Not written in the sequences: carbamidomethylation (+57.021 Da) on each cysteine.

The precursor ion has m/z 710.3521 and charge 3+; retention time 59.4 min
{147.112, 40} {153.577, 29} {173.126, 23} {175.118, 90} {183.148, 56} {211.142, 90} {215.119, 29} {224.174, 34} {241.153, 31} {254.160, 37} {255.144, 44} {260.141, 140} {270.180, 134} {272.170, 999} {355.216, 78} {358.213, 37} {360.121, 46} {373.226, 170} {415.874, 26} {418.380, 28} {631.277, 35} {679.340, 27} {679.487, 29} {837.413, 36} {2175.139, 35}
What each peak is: {"175.118": "y1", "272.170": "y2", "631.277": "y5", "260.141": "b2", "373.226": "b3", "254.160": "y2-H2O", "255.144": "y2-NH3", "355.216": "b3-H2O", "183.148": "int(LP-CO)", "211.142": "int(LP)", "358.213": "int(PIF)", "360.121": "int(PM[+15.9949]D)"}
Best match: MKLPIFLDNHSTTPM[+15.9949]DPR - high
Molecular formula: C93H149N25O28S2; Error: -4.7 ppm; Intensity explained: 78%; Cleavages seen: 5 of 17; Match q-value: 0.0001; Source protein: Cysteine desulfurase IscS (iscS, A0A0K2GIC1); Taxon: Nitrospira moscoviensis; Precursor neutral mass: 2128.034 Da; Order not shown by the fragments: M1-K2, P4-T13, P14-D16

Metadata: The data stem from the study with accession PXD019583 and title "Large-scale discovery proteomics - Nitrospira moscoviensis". The sample was taken from Nitrospira moscoviensis. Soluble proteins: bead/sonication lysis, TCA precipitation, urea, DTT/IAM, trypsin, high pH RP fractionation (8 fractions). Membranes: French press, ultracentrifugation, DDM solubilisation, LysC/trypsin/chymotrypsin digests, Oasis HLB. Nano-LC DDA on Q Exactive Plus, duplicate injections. Recorded for this sample: run type: fraction series; strain: M-1; genome: NZ_CP011801.1; material: cells; medium: NOB mineral salts medium with nitrite; setting: membrane bioreactor, steady state; extract: soluble protein fraction, high pH reversed-phase fractionated; fraction: high pH fraction 7. Proteolysis: trypsin.